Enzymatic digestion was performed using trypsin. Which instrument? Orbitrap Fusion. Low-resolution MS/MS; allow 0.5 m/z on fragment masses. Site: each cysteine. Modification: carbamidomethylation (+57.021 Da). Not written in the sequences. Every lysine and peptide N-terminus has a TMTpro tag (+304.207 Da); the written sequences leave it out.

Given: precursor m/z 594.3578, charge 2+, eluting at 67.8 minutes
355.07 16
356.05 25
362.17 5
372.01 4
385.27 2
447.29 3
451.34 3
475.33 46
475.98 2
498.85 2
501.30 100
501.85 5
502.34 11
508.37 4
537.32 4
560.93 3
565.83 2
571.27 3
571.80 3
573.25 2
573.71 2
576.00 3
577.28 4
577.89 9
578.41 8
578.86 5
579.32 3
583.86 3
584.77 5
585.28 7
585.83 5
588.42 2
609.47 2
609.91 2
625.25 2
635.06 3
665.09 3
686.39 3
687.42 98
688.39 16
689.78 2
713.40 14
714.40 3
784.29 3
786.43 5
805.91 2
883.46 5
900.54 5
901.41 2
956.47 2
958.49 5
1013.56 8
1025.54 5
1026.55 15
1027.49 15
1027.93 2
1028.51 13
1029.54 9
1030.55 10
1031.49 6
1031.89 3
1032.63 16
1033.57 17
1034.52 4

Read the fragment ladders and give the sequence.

Neutral mass 1186.701 Da (precursor m/z 594.3578, 2+).

The b series goes from the N-terminus, and its starting value is a proton (1.007):
b1 362.17: +361.16 = G with the terminal +304.21
b2 475.33: +113.16 = L/I
b4 687.42: +212.09 = perhaps D + P, or L/I + V (order unknown)
b5 786.43: +99.01 = V
b6 900.54: +114.11 = N
b7 1013.56: +113.02 = L/I
Last b ion to whole peptide (MH+, less water): 156.14 = R

Sequence with mass gaps: GL[gap 212.09]VNLR. L stands for leucine or isoleucine, which have the same mass.

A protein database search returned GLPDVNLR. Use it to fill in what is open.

PD accounts for the 212.09 gap (calc. 212.080).
The peptide's calculated mass is 1186.699 Da.

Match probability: 0.99
Interpreted peaks: {"b1": 362.17, "y3-17": 385.27, "a2": 447.29, "b2": 475.33, "y4": 501.30, "b4": 687.42, "b4 M+1": 688.39, "y6": 713.40, "y6 M+1": 714.40, "b5": 786.43, "b6-17": 883.46, "b6": 900.54, "b6 M+1": 901.41, "b7": 1013.56}